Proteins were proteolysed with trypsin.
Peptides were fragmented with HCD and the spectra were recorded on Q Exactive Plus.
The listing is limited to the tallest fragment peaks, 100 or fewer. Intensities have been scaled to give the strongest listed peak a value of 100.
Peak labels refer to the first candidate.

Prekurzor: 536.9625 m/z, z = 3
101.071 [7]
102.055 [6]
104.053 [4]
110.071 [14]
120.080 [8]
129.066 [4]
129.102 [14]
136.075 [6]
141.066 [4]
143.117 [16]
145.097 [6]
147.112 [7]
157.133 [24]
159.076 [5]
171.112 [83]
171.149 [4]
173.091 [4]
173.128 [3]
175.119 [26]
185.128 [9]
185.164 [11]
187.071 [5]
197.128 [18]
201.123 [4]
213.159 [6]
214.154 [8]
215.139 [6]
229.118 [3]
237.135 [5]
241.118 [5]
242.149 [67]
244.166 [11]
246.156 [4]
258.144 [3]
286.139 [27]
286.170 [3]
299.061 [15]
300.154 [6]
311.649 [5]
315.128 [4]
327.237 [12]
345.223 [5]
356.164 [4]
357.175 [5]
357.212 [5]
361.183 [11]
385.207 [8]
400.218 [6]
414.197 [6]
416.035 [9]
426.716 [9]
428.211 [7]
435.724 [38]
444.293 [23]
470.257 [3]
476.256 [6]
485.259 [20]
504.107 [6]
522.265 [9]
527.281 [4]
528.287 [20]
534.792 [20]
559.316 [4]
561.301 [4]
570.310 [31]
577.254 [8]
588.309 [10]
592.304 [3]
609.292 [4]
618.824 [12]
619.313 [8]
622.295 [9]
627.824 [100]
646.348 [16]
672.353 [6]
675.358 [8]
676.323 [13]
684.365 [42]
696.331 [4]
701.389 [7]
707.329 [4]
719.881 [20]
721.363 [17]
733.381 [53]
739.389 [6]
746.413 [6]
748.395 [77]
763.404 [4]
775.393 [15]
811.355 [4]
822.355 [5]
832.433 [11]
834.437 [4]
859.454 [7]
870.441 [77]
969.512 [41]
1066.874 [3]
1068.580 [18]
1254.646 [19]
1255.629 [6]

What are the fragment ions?
175.119 [y1+], 345.223 [y3+], 444.293 [y4+], 559.316 [y5+], 646.348 [y6+], 733.381 [y7+], 870.441 [y8+], 435.724 [y8++], 969.512 [y9+], 485.259 [y9++], 1068.580 [y10+], 534.792 [y10++], 570.310 [y11++], 1254.646 [y12+], 627.824 [y12++], 684.365 [y13++], 719.881 [y14++], 748.395 [y15++], 171.112 [b2+], 242.149 [b3+], 470.257 [b5+], 426.716 [y8-H2O++], 476.256 [y9-H2O++], 561.301 [y11-H2O++], 618.824 [y12-H2O++], 619.313 [y12-NH3++], 675.358 [y13-H2O++], 739.389 [y15-H2O++], 143.117 [a2+], 214.154 [a3+], 101.071 [internal-GA-CO], 129.066 [internal-GA], 157.133 [internal-AI-CO], 159.076 [internal-N[Deamidated]A-CO], 185.128 [internal-AI], 187.071 [internal-N[Deamidated]A], 201.123 [internal-IN[Deamidated]-CO], 229.118 [internal-IN[Deamidated]], 237.135 [internal-VH], 286.139 [internal-N[Deamidated]AV], 300.154 [internal-AIN[Deamidated]], 357.175 [internal-GAIN[Deamidated]], 385.207 [internal-N[Deamidated]AVV], 110.071 [Imm-H]

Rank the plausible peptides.
IGAIN[Deamidated]AVVHSSDVAVR (confidence 99%)

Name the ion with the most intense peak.
mz=627.824; ion=y12++; description=the last 12 residues (NAVVHSSDVAVR), charge 2+

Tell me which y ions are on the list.
y1, y3, y4, y5, y6, y7, y8, y9, y10, y11, y12, y13, y14 and y15.